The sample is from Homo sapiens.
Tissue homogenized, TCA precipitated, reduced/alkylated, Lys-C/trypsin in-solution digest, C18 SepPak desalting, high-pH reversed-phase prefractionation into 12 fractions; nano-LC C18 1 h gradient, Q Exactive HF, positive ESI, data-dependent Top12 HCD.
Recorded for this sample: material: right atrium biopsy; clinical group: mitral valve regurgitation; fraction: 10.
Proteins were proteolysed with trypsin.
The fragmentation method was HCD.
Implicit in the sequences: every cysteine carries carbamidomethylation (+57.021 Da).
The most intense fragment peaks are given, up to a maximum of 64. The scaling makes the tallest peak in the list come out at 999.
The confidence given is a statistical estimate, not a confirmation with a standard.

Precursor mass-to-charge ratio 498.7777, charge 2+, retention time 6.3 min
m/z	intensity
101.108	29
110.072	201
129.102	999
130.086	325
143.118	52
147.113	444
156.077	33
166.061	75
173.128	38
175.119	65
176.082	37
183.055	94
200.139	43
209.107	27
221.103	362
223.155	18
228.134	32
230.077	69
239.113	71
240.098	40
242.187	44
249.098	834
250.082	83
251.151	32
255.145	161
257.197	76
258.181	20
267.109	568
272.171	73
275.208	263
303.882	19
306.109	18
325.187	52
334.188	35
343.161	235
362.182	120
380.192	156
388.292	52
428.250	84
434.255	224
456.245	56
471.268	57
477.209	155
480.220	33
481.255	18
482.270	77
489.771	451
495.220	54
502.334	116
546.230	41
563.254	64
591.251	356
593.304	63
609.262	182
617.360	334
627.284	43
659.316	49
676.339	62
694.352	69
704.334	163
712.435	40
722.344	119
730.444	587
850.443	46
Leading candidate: EHIDNIKK (very high, 99%)
Modified residues: none
Elemental formula: C43H73N13O14
Precursor mass error: +0.9 ppm
Backbone bonds with an ion: 7 of 7
Observed mass: 995.541 Da
Residues whose order the peaks leave open: none
Peak assignments: 101.11 = K immonium, 110.07 = H immonium, 129.10 = y1-H2O, 130.09 = y1-NH3, 147.11 = y1, 200.14 = internal-NI-CO, 223.16 = internal-HI-CO, 228.13 = internal-NI, 230.08 = internal-DN, 239.11 = a2, 242.19 = internal-IK, 249.10 = b2-H2O, 251.15 = internal-HI, 257.20 = y2-H2O, 258.18 = y2-NH3, 267.11 = b2, 275.21 = y2, 343.16 = internal-IDN, 362.18 = b3-H2O, 380.19 = b3, 388.29 = y3, 434.26 = y7(2+), 456.25 = internal-IDNI, 477.21 = b4-H2O, 480.22 = internal-HIDN, 489.77 = precursor-H2O(2+), 495.22 = b4, 502.33 = y4, 591.25 = b5-H2O, 609.26 = b5, 617.36 = y5, 694.35 = a6, 704.33 = b6-H2O, 712.44 = y6-H2O, 722.34 = b6, 730.44 = y6, 850.44 = b7